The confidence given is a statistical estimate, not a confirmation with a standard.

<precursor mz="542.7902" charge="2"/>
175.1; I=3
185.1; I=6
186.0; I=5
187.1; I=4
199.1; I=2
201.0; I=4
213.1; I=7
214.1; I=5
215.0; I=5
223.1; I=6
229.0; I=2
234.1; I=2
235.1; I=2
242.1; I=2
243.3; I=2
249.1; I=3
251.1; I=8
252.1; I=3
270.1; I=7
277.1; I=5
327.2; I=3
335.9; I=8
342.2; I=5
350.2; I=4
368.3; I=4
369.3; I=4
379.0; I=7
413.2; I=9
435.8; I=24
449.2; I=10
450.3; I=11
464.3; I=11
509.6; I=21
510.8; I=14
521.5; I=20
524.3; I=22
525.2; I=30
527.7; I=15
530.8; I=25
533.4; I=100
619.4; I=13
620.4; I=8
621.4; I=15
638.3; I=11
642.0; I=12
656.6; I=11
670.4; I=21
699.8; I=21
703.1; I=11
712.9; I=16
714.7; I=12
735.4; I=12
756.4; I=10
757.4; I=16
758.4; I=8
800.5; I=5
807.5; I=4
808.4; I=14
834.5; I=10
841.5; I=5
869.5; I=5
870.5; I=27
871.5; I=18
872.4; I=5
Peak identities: 524.3 [y4], 621.4 [y5], 735.4 [y6], 368.3 [y6^2], 834.5 [y7], 251.1 [b2], 350.2 [b3], 464.3 [b4], 234.1 [b2-17], 223.1 [a2], 533.4 [precursor-18^2]
What it could be:
#1 SYVNPTELR[+6.0201]: confident
Modified residues: a heavy SILAC label on R9 | Precursor mass error: +0.2 ppm | Intensity explained: 27% | Bonds covered: 4 of 8 | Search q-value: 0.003 | Order not shown by the fragments: S1-Y2, T6-R9

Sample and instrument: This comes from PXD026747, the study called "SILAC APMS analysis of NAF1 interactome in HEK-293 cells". This sample is of Homo sapiens origin. The protein sample was treated with trypsin for digestion. Acquisition was done on LTQ Orbitrap Elite. Expect fragment mass errors of up to 0.5 m/z.